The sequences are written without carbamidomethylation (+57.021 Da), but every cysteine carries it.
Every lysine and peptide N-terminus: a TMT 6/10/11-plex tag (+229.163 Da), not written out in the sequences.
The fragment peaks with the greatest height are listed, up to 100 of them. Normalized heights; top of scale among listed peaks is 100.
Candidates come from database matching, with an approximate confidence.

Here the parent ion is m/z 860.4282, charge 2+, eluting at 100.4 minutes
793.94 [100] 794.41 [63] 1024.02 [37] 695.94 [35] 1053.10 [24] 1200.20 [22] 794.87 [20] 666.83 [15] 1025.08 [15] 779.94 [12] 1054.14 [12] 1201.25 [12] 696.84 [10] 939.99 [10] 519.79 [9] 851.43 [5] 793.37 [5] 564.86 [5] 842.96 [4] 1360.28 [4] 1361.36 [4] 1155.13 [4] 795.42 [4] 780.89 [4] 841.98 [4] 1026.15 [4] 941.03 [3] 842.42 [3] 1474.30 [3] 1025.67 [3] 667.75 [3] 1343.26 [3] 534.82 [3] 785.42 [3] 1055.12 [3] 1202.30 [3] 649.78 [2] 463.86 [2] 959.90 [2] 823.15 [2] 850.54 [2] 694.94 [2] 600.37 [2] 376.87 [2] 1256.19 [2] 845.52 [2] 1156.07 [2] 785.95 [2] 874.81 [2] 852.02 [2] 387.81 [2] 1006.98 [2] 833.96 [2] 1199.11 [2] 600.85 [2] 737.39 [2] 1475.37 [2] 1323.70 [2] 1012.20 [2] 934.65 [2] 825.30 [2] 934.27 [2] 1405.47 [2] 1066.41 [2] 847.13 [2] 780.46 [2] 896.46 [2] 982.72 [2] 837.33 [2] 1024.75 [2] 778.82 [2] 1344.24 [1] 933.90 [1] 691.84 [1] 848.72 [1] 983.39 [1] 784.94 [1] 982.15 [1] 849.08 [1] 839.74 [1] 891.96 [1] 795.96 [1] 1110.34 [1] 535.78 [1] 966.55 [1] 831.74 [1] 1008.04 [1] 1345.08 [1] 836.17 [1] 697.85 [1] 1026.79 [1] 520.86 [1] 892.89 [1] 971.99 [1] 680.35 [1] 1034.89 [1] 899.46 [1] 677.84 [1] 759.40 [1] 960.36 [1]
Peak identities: 1024.02: y8; 695.94: b4; 1053.10: b7; 1200.20: b8; 666.83: y5; 779.94: y6; 1054.14: b7 iso1; 1201.25: b8 iso1; 696.84: b4 iso1; 939.99: b6; 519.79: y4; 564.86: b3; 1360.28: b9; 1361.36: b9 iso1; 1155.13: y9; 941.03: b6 iso1; 1474.30: b10; 667.75: y5 iso1; 1343.26: y11; 649.78: y5-NH3; 463.86: b2; 376.87: b1; 1256.19: y10; 1156.07: y9 iso1; 1475.37: b10 iso1; 1344.24: y11 iso1; 520.86: y4 iso1
First choice: FSTMPFLFCNIN
Certainty: confident, 99%
Formula: C77[13C]4H119N16[15N]O20S2; Theoretical neutral mass: 1718.8363 Da; Precursor error: +3.2 ppm; Neutral mass: 1718.842 Da; Specificity: one end was not made by the enzyme; Order not fixed by the main ion series: P5-F6, I11-N12

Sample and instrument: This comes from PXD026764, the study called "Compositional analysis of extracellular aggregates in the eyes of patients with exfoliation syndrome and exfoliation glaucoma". The sample comes from Homo sapiens. Sample details: material: lens capsule; fraction: 40% acetonitrile elution step. Proteolysis: trypsin. Setup: Orbitrap Fusion, CID. MS2 resolution: low (0.5 m/z tolerance).